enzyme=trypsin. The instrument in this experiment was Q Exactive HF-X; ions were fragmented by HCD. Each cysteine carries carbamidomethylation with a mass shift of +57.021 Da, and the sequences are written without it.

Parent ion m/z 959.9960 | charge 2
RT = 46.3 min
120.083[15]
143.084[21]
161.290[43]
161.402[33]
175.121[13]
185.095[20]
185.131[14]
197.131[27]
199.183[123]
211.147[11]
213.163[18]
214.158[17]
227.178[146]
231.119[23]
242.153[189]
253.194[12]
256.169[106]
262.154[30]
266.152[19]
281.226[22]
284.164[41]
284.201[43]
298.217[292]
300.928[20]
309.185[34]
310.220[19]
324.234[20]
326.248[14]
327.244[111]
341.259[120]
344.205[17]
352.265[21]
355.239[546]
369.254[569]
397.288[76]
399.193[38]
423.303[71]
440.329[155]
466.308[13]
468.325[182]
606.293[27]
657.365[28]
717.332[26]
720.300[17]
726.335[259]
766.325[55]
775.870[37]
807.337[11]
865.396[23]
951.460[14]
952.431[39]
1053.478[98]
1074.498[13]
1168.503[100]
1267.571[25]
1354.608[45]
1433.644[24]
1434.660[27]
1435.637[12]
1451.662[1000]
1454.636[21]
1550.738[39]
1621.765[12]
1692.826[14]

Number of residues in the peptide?
The peptide is 18 residues long.

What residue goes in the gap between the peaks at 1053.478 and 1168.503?
Observed difference: 115.025. Matching residue: aspartate (D). Residue mass: 115.027.

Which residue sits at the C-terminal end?
Arginine [R].

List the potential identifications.
LIAAVPSVDTSVCSQESR
Probability: 99%

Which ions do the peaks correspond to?
| m/z | ion |
|---|---|
| 143.084 | internal-AA |
| 175.121 | y1 |
| 185.095 | internal-PS |
| 185.131 | internal-IA |
| 197.131 | internal-VP |
| 199.183 | a2 |
| 227.178 | b2 |
| 242.153 | internal-AAV |
| 256.169 | internal-IAA |
| 262.154 | y2 |
| 266.152 | internal-VPS-H2O |
| 284.164 | internal-VPS |
| 298.217 | b3 |
| 341.259 | a4 |
| 355.239 | internal-IAAV |
| 369.254 | b4 |
| 399.193 | internal-PSVD |
| 440.329 | a5 |
| 468.325 | b5 |
| 606.293 | y5 |
| 717.332 | y13-H2O++ |
| 726.335 | y13++ |
| 766.325 | y6 |
| 775.870 | y14++ |
| 865.396 | y7 |
| 952.431 | y8 |
| 1053.478 | y9 |
| 1168.503 | y10 |
| 1267.571 | y11 |
| 1354.608 | y12 |
| 1433.644 | y13-H2O |
| 1434.660 | y13-H2O 13C |
| 1451.662 | y13 |
| 1550.738 | y14 |
| 1621.765 | y15 |

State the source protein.
Thiol peroxidase (tpx, A0A291KH58, Brochothrix thermosphacta), residues 49 to 66.

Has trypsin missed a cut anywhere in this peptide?
There are none.